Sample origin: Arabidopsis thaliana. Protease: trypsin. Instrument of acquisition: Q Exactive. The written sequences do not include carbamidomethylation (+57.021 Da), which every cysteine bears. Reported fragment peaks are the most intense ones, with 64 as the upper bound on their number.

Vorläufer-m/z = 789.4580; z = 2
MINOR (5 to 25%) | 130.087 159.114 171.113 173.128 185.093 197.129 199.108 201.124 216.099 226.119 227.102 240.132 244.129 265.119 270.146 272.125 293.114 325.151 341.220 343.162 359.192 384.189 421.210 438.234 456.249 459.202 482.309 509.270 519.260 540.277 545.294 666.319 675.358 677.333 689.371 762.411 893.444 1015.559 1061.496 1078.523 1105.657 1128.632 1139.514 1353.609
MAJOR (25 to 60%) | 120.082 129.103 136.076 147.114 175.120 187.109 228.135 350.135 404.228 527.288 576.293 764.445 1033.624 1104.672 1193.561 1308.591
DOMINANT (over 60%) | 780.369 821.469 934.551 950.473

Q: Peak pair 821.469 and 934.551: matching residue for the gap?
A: Peak-to-peak difference 113.082; matches leucine or isoleucine (L/I), residue mass 113.084.

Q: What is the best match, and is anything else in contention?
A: SVSSLAVIGPNAHVVK
P(correct): 0.99
Could also be: n/a

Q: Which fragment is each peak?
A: 821.469 = y8 | 934.551 = y9 | 1033.624 = y10 | 1104.672 = y11 | 527.288 = b6-H2O | 129.103 = y1-H2O | 764.445 = y7 | 187.109 = b2 | 147.114 = y1 | 456.249 = b5-H2O | 159.114 = a2 | 343.162 = b4-H2O | 130.087 = y1-NH3 | 359.192 = internal SSLA | 482.309 = y4 | 545.294 = b6 | 341.220 = internal AVIG